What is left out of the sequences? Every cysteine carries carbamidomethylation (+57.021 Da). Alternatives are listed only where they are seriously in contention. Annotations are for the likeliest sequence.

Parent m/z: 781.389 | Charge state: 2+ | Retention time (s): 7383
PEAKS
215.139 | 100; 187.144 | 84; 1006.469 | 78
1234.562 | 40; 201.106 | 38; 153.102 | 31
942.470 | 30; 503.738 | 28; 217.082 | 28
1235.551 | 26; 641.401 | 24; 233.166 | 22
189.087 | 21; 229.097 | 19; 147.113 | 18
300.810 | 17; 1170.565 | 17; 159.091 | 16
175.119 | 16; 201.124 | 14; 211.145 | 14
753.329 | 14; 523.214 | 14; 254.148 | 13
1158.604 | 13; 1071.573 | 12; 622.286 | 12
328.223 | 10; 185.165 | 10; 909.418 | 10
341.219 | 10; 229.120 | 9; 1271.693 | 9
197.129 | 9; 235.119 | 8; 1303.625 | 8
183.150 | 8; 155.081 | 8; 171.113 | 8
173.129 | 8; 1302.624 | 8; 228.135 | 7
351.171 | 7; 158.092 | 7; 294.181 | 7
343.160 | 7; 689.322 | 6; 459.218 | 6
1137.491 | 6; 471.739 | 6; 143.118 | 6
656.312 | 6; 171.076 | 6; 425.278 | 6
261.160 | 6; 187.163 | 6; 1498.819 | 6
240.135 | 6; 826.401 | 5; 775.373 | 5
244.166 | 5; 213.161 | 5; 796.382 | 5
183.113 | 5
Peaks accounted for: {"y1 +K": 147.113, "y3 +M(ox)G": 351.171, "y5 +GD": 523.214, "y6 +V": 622.286, "y7 +M": 753.329, "y9 +GV": 909.418, "y10 +P": 1006.469, "y10^2+": 503.738, "y12 +PM": 1234.562, "b2 +TL": 215.139, "b3 +L": 328.223, "b4 +P": 425.278, "y5-CH4SO": 459.218, "y10-CH4SO": 942.470, "y10-CH4SO^2+": 471.739, "y12-CH4SO": 1170.565, "b2-H2O": 197.129, "a2": 187.144, "int PG": 155.081, "int LP-CO": 183.150, "int LP": 211.145, "int PGV": 254.148}
Top candidate: TLLPMPGVMVGDM(ox)GK (good)
PTMs: oxidation on M13 | Formula: C67H116N16O20S3 | Cleavages seen: 10 of 14 | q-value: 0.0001 | Protein: Peroxisomal acyl-coenzyme A oxidase 3 (Acox3, Q63448) | Measured neutral mass: 1560.763 Da

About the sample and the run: The biological source of the sample is Rattus norvegicus. Sample conditions: strain: Sprague-Dawley; material: liver; treatment: disulfiram; dose: 100 mg/kg body weight; medium: standard diet; time: 12 weeks. The digest was prepared with trypsin. Acquisition: HCD on Q Exactive.